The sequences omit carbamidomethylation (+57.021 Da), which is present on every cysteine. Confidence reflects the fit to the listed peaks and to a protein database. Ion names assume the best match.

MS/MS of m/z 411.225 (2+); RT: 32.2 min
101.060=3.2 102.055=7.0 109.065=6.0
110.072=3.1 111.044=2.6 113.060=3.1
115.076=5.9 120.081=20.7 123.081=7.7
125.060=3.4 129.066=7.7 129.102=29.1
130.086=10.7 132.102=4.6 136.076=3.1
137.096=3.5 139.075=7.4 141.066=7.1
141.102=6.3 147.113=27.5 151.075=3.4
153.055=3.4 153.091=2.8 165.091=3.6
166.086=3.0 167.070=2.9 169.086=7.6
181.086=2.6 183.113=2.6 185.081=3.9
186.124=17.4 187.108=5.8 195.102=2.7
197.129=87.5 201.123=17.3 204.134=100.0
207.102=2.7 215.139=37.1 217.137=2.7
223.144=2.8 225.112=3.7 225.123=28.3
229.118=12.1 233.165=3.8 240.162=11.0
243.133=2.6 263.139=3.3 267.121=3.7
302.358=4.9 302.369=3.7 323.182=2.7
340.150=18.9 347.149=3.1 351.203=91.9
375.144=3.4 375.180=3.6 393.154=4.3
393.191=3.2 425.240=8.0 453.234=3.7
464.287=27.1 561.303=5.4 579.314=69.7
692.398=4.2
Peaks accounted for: a_1 (102.055), Imm-F (120.081), y_1-H2O (129.102), y_1-NH3 (130.086), y_1 (147.113), y_2-H2O (186.124), y_2-NH3 (187.108), LD-CO internal (201.123), y_2 (204.134), a_2 (215.139), b_2-H2O (225.123), LD internal (229.118), b_2 (243.133), b_3-H2O (340.150), y_3 (351.203), b_4-H2O (453.234), y_4 (464.287), y_5-H2O (561.303), y_5 (579.314), y_6 (692.398)
Top candidate: ELDLFGK, 99%
Mods: none | Molecular formula: C38H60N8O12 | Share of listed intensity explained: 66% | Bond coverage: 6 of 6 | Termini: one end was not made by the enzyme | Order not shown by the fragments: none

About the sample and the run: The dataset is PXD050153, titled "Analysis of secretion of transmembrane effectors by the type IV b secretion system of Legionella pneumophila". Material from Legionella pneumophila was analysed. The proteins were cleaved with trypsin. Spectra were acquired by HCD fragmentation; the instrument was Q Exactive.